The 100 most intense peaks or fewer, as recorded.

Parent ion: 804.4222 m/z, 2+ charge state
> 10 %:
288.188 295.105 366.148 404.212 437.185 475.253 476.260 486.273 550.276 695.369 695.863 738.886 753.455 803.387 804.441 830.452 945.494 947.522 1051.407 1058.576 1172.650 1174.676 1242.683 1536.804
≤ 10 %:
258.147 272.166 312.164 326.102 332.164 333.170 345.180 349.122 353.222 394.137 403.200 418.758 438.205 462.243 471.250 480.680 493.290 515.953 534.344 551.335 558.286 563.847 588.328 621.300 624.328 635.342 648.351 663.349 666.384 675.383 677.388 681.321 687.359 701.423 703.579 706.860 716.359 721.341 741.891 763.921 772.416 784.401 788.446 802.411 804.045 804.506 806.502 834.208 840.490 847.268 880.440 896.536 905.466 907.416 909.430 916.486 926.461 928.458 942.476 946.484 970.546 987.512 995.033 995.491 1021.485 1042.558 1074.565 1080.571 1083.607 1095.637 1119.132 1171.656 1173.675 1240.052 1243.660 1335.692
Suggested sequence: AFM[Oxidation]ALIDELIAEQK (near certain)
PTMs: oxidation on M3 | Precursor mass error: +1.4 ppm | Bonds covered: 11 of 13 | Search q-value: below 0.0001 | Protein: Cytochrome P450 2D14 (CYP2D14, Q01361) | Residues: 249-262
Fragment matches: y_3 404.212, y_4 475.253, y_5 588.328, y_6 701.423, y_7 830.452, y_8 945.494, y_9 1058.576, y_10 1171.656, y_11 1242.683, y_12++ 695.369, y_13 1536.804, b_3 366.148, b_4 437.185, b_5 550.276, b_6 663.349, b_8 907.416, y_2-NH3 258.147, y_8-NH3 928.458, b_5-CH4SO 486.273, int M[Oxidation]AL 332.164, y_4 iso1 476.260

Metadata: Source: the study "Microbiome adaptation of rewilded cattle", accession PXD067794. Sample: Bos taurus. The sample: material: feces; setting: rewilded free-ranging herd, forest and coastal foraging; extract: microbial cell protein, in-gel tryptic digest. Digestion enzyme: trypsin. Spectra were acquired on timsTOF Pro.